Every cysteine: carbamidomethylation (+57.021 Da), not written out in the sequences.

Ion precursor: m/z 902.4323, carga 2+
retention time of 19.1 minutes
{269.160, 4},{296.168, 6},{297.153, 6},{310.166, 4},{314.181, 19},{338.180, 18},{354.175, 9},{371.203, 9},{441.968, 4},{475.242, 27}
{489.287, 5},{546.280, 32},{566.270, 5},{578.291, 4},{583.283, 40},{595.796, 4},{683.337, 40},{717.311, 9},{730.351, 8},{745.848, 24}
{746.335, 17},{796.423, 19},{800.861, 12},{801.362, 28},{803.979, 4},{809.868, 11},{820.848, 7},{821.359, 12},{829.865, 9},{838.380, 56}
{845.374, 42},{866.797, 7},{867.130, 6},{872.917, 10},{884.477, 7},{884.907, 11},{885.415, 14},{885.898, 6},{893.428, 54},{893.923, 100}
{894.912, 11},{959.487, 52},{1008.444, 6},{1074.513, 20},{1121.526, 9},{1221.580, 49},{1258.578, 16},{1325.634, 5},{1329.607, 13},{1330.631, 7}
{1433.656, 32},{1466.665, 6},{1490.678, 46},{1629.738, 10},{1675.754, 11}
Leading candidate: KGQGPDFDYLHAHYR [very strong]
Modifications: none | Elemental formula: C82H114N24O23 | Theoretical neutral mass: 1802.8489 Da | Error: +0.7 ppm | Explained intensity: 84% | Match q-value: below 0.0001 | Observed mass: 1802.850 Da | Stretches of unproven order: P5-D6
Labelled peaks:
893.923  parent-NH3(2+)
838.380  y14(2+)
893.428  parent-H2O(2+)
959.487  y7
1221.580  y9
1490.678  y12
845.374  b8
583.283  b6
683.337  y5
546.280  y4
1433.656  y11
801.362  y13-NH3(2+)
475.242  y3
745.848  y12(2+)
1074.513  y8
796.423  y6
314.181  b3
338.180  y2
1258.578  b11
1329.607  b12
800.861  y13-H2O(2+)
1675.754  y14
809.868  y13(2+)
1629.738  b14
371.203  b4
354.175  b4-NH3
1121.526  b10
829.865  y14-NH3(2+)
730.351  b7
1008.444  b9
296.168  b3-H2O
297.153  b3-NH3
1466.665  b13

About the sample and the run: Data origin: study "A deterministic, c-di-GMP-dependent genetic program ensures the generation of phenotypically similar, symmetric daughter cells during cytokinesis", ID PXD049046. Source organism: Myxococcus xanthus. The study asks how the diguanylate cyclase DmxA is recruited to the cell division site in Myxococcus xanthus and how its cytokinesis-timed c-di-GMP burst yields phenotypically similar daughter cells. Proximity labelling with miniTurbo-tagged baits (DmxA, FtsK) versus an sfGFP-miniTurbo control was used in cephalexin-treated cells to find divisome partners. Experimental condition: material: cells; treatment: biotin 100 µM and cephalexin 35 µg/ml; time: 4 h; medium: 1% CTT liquid medium; extract: streptavidin enrichment of biotinylated proteins, on-bead tryptic digest. Digestion: trypsin. Acquisition details: instrument Orbitrap Exploris 480, fragmentation HCD.